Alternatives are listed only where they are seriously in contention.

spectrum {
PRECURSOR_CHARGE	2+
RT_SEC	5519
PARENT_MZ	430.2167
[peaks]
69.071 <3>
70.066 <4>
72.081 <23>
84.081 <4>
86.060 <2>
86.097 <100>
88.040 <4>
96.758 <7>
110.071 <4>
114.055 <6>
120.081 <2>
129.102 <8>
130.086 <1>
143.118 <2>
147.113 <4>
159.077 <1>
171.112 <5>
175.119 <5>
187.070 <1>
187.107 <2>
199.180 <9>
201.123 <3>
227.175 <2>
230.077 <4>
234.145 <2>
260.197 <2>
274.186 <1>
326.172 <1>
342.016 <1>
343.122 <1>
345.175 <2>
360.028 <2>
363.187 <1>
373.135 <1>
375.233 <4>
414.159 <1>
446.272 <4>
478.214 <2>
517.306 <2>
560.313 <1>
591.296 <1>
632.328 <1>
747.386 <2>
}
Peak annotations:
ion	m/z
y1	175.119
y3	375.233
y4	446.272
y5	517.306
b1	114.055
b3	343.122
b4	414.159
a1	86.060
internal AS	159.077
internal SL	201.123
internal DN	230.077
Imm-L/I	86.097
Imm-D	88.040
Call: [Acetyl]-ADNAASLR (prob. 0.99)
Mods: acetylation on the N-terminus
Calculated monoisotopic mass: 858.4195 Da
Cleavages seen: 5 of 7
From protein: Tubulin-specific chaperone A (TRIADDRAFT_54517, B3RS94)
Location: 2-9
Observed mass: 858.419 Da
Probably mixed in: IGVLDESK (2+), giving y1 147.113, b2 171.112, y2 234.145, y3 363.187, y4 478.214, y5 591.296, y7 747.386

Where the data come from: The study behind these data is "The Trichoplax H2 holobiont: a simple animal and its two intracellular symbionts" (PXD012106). organism=Trichoplax sp. H2. Experimental condition: material: whole animals. Proteins were proteolysed with trypsin. Measured on Q Exactive (HCD).